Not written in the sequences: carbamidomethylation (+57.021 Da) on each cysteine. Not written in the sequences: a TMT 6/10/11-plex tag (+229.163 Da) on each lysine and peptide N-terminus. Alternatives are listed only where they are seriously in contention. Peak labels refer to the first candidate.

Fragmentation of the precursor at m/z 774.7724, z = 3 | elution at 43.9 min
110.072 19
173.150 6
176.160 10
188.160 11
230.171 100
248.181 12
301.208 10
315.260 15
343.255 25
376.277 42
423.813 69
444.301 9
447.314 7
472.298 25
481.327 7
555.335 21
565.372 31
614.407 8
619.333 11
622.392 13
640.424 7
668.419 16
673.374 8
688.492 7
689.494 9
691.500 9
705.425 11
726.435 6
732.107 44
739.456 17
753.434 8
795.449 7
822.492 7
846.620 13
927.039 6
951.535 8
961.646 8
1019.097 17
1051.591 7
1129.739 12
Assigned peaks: 230.171 -> intact tag, 315.260 -> a1, 343.255 -> b1, 376.277 -> y1, 423.813 -> y3++, 444.301 -> a2, 472.298 -> b2, 481.327 -> y4++, 555.335 -> b3-CH4SO, 565.372 -> y6++, 619.333 -> b3, 622.392 -> y7++, 668.419 -> b4-CH4SO, 739.456 -> b5-CH4SO, 846.620 -> y3, 961.646 -> y4, 1129.739 -> y6
Rank 1: LEM[+15.9949]IAM[+15.9949]ENPADLKK
Match confidence: secure
Calculated mass: 2321.2943 Da
Share of listed intensity explained: 64%
Backbone bonds with an ion: 8 of 13
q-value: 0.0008
Source protein: Ubiquitin-protein ligase E3A (Ube3a, O08759)

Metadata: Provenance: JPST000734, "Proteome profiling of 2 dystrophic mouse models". Species of origin: Mus musculus. Recorded for this sample: strain: C57BL/6 background; material: tibialis anterior muscle; health: mixed: healthy and Duchenne muscular dystrophy models; time: 80 weeks of age; multiplexed genotypes: wild type, mdx, mdx52 (3 mice each); fraction: IEF fraction 61. Proteins were digested with trypsin. MS instrument: Q Exactive | fragmentation: HCD.